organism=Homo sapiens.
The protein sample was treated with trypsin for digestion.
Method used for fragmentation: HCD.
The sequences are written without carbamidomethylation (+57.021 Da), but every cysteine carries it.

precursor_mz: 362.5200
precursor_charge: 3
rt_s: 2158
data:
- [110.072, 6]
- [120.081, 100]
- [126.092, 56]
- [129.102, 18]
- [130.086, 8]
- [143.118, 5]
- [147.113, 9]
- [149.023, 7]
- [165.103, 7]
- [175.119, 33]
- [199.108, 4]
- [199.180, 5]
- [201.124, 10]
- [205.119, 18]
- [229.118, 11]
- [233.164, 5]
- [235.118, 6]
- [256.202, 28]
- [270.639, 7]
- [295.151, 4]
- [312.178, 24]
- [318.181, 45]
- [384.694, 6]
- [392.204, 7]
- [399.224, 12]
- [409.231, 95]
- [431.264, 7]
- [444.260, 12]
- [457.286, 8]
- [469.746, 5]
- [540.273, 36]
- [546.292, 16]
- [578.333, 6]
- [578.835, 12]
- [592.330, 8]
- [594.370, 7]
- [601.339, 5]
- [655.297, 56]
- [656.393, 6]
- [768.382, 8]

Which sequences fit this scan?
* [Acetyl]-FKIDMPHR	0.90

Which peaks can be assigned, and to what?
  175.119 y1
  312.178 y2
  409.231 y3
  205.119 y3^2+
  540.273 y4
  270.639 y4^2+
  655.297 y5
  768.382 y6
  384.694 y6^2+
  318.181 b2
  431.264 b3
  546.292 b4
  295.151 y2-17
  392.204 y3-17
  201.124 internal-ID-28
  229.118 internal-ID
  235.118 internal-PH
  110.072 imm. H
  120.081 imm. F

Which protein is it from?
Protein kinase C theta type (PRKCQ, Q04759), residues 226 to 233.

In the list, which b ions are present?
b2, b3 and b4.

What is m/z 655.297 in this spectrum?
Peak at m/z 655.297, assigned y5: the last 5 residues (DMPHR), charge 1+.

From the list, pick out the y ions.
y1, y2, y3, y4, y5 and y6.